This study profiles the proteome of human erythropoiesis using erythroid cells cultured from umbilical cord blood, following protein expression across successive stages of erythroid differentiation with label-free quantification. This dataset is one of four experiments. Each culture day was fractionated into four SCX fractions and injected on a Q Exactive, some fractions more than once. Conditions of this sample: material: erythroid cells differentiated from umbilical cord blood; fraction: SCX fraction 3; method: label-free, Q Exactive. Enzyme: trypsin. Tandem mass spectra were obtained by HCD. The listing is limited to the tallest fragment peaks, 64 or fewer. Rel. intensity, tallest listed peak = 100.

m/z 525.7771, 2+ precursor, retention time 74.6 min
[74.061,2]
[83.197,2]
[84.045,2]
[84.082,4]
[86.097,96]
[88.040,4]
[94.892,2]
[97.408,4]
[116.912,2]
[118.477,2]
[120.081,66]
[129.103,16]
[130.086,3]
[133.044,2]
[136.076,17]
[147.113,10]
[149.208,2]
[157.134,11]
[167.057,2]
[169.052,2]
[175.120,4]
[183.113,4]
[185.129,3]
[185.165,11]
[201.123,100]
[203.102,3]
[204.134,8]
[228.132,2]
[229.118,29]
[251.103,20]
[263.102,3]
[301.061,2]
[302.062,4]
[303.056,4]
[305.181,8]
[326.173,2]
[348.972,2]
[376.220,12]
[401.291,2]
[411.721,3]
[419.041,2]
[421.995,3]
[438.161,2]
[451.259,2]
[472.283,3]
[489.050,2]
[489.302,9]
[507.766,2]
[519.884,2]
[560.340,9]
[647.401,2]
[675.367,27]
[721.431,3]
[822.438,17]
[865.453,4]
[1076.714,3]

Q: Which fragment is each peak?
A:
74.061,imm. T
84.082,imm. K-NH3
86.097,imm. L/I
88.040,a1
120.081,imm. F
129.103,y1-H2O
130.086,y1-NH3
147.113,y1
157.134,AI-CO internal
185.129,AI internal
201.123,a2
204.134,y2
229.118,b2
263.102,FN[+0.9840] internal
305.181,y3
376.220,y4
411.721,y8(2+)
472.283,y5-NH3
489.302,y5
560.340,y6
675.367,y7
822.438,y8

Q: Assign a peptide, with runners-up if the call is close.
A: DLFN[+0.9840]AIATGK (very high)